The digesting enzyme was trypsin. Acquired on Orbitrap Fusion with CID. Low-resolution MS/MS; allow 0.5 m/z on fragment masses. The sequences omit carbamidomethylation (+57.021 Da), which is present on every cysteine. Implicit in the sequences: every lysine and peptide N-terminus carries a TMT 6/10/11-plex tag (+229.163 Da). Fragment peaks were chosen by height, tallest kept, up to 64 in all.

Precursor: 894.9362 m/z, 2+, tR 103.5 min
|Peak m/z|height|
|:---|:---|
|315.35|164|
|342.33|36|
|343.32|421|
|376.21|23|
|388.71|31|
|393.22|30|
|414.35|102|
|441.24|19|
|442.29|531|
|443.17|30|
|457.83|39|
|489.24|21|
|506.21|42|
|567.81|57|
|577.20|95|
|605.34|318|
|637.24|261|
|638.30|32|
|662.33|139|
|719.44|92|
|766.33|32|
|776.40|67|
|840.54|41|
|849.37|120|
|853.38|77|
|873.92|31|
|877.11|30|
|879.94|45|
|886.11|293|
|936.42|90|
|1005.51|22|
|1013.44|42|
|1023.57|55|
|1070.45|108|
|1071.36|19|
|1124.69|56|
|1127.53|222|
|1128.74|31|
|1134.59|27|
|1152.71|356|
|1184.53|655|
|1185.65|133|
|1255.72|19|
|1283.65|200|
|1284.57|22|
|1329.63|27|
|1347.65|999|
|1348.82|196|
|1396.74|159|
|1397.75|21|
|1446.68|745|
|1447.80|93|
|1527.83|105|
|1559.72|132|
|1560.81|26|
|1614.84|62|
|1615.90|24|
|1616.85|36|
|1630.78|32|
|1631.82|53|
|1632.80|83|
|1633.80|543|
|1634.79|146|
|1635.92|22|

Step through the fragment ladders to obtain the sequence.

The precursor at m/z 894.9362 with charge 2+ has a neutral mass of 1787.858 Da.

y series | from C-terminus | start H2O + H+ (19.018):
y(n) 393.22: +374.20 = a stretch of undetermined residues
y(n) 506.21: +112.99 = L/I
y(n) 637.24: +131.03 = M
y(n) 766.33: +129.09 = E
y(n) 853.38: +87.05 = S
y(n) 1013.44: +160.06 = C(+57.02)
y(n) 1070.45: +57.01 = G
y(n) 1127.53: +57.08 = G
y(n) 1184.53: +57.00 = G
y(n) 1347.65: +163.12 = Y
y(n) 1446.68: +99.03 = V
Spacing between the final y ion and MH+: 342.19 = L/I with the terminal +229.16

b series, N-terminal end first, starting from the mass of a proton (1.007):
b1 343.32: +342.31 = L/I with the terminal +229.16
b2 442.29: +98.97 = V
b3 605.34: +163.05 = Y
b4 662.33: +56.99 = G
b5 719.44: +57.11 = G
b6 776.40: +56.96 = G
b7 936.42: +160.02 = C(+57.02)
b8 1023.57: +87.15 = S
b9 1152.71: +129.14 = E
b10 1283.65: +130.94 = M
b11 1396.74: +113.09 = L/I
b12 1527.83: +131.09 = M
b13 1614.84: +87.01 = S
Last b ion to MH+ minus water: 156.01 = R

The match is the peptide LVYGGGCSEMLMSR. Its calculated mass is 1787.857 Da. The ladders do not distinguish L from I.

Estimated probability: 99%
Ions assigned: 393.22 y3 | 506.21 y4 | 637.24 y5 | 766.33 y6 | 853.38 y7 | 1013.44 y8 | 1070.45 y9 | 1127.53 y10 | 1184.53 y11 | 1347.65 y12 | 1446.68 y13 | 343.32 b1 | 442.29 b2 | 605.34 b3 | 662.33 b4 | 719.44 b5 | 776.40 b6 | 936.42 b7 | 1023.57 b8 | 1152.71 b9 | 1283.65 b10 | 1396.74 b11 | 1527.83 b12 | 1614.84 b13 | 376.21 y3-NH3 | 489.24 y4-NH3 | 1329.63 y12-H2O | 1005.51 b8-H2O | 1134.59 b9-H2O | 315.35 a1 | 414.35 a2 | 1124.69 a9 | 1255.72 a10 | 886.11 precursor-H2O 2+ | 443.17 b2 13C | 638.30 y5 13C | 1071.36 y9 13C | 1185.65 y11 13C | 1284.57 b10 13C | 1348.82 y12 13C | 1397.75 b11 13C | 1447.80 y13 13C | 1615.90 b13 13C